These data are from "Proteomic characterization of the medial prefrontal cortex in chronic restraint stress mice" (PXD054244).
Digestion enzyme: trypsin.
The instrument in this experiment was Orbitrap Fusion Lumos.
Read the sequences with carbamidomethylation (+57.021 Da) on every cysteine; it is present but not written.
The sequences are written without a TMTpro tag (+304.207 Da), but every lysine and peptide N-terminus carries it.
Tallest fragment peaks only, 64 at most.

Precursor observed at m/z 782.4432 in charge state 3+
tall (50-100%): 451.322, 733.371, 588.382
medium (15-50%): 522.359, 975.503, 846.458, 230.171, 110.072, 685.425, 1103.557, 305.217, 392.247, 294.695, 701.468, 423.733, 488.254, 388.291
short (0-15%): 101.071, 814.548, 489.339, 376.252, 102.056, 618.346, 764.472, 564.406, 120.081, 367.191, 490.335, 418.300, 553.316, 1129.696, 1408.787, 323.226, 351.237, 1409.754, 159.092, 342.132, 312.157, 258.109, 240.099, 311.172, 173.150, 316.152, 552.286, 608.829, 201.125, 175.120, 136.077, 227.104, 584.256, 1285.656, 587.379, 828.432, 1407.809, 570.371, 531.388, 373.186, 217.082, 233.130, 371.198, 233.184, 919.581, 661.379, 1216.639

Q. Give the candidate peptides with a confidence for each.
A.
1. SPEDLEQISEVLIHK (90%)

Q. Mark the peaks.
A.
451.322 → y1+ +K
588.382 → y2+ +H
294.695 → y2++
701.468 → y3+ +I
351.237 → y3++
814.548 → y4+ +L
1129.696 → y7+ +SEV
392.247 → b1+ +S
618.346 → b3+ +PE
733.371 → b4+ +D
846.458 → b5+ +L
975.503 → b6+ +E
1103.557 → b7+ +Q
1216.639 → b8+ +I
570.371 → y2-H2O+
1285.656 → b9-H2O+
201.125 → internal-IS
217.082 → internal-SE
227.104 → internal-PE
240.099 → internal-EQ-H2O
258.109 → internal-EQ
316.152 → internal-SEV
342.132 → internal-PED
584.256 → internal-PEDLE
101.071 → imm(Q)
102.056 → imm(E)
110.072 → imm(H)
305.217 → tag ion

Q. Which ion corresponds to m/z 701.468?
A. m/z 701.468, ion y3+, the last 3 residues (IHK), charge 1+.

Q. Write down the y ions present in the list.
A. y1, y2, y3, y4 and y7.